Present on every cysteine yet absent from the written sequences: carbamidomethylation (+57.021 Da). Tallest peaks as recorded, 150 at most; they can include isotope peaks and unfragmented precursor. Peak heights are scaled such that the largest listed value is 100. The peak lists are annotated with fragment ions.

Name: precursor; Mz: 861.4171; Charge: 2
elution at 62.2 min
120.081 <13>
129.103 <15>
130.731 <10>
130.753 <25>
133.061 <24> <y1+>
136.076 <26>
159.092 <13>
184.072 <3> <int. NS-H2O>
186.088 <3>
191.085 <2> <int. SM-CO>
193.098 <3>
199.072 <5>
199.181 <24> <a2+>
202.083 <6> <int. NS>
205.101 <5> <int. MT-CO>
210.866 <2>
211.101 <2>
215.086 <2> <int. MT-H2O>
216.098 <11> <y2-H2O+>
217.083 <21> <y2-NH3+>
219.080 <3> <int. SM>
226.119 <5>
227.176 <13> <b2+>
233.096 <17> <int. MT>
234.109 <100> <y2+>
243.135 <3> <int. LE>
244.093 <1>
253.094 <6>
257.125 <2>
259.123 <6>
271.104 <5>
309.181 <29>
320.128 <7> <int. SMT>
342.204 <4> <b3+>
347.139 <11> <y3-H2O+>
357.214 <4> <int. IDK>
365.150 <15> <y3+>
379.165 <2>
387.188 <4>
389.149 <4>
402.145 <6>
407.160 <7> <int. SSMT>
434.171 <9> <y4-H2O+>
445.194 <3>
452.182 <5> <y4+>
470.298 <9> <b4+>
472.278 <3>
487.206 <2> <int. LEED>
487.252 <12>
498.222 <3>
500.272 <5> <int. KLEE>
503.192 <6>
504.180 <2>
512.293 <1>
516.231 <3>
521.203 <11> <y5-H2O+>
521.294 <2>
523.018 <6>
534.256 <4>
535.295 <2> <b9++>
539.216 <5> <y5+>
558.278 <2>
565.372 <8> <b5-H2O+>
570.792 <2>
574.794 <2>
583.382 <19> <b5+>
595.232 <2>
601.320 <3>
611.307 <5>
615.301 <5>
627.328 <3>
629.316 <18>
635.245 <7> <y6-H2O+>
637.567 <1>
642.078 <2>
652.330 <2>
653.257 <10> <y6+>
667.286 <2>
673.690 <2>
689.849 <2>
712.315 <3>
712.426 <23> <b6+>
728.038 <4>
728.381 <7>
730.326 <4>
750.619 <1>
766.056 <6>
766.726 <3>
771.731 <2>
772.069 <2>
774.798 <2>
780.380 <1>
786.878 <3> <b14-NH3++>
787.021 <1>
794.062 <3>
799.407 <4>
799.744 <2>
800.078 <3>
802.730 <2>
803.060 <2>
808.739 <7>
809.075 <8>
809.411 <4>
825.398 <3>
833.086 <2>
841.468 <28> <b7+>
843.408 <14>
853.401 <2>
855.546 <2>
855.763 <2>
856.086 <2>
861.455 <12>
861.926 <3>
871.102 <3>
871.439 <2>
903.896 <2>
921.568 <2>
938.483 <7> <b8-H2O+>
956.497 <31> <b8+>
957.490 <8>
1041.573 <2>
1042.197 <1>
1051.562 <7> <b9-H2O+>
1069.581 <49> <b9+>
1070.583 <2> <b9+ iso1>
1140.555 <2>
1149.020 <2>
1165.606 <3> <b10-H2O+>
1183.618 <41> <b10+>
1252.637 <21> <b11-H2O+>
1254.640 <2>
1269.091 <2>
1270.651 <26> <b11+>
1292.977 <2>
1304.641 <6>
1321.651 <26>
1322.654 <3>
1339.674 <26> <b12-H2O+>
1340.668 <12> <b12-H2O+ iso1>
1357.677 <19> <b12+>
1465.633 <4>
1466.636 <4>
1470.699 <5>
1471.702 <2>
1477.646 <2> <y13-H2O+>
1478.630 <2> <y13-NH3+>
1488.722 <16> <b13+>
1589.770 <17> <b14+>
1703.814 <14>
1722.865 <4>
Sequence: IIDKLEEDINSSMTN - 99%
Modifications: none | Monoisotopic mass: 1720.8189 Da | Mass error: +0.4 ppm | Explained intensity: 59% | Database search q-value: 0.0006 | From protein: Poly(rC)-binding protein 1 (PCBP1, Q15365) | Species: Homo sapiens

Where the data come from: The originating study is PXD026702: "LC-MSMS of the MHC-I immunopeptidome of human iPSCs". Organism of origin: Homo sapiens. The analysis was done without digesting the sample with a protease. The data come from Q Exactive HF.